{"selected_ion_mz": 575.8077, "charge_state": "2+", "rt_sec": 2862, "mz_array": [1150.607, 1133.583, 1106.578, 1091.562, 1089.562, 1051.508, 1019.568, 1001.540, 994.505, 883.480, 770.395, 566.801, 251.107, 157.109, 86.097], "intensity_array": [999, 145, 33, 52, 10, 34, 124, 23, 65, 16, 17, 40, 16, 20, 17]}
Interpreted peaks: {"y2": 251.107, "y8": 994.505, "b8": 1001.540, "b6-NH3": 770.395, "b7-NH3": 883.480, "parent-H2O 2+": 566.801, "parent": 1150.607, "imm L/I": 86.097}
First choice: RPFERTITM, highly likely, 90%
Formula: C50H83N15O14S; Theoretical neutral mass: 1149.5965 Da; Precursor error: +3.8 ppm; Matched intensity: 74%; Backbone bonds with an ion: 3 of 8; From protein: Syntenin-1 (SDCBP, O00560); Precursor neutral mass: 1149.601 Da

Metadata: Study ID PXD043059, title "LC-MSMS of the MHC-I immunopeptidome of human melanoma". Species of origin: Homo sapiens. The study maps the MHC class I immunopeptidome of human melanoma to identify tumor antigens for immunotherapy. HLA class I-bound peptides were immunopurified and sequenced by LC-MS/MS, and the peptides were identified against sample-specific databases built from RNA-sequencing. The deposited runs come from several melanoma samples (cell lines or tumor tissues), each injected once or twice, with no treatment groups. Conditions of this sample: extract: MHC class I immunoprecipitated peptides. Digestion enzyme: none used. Acquisition was done on orbitrap.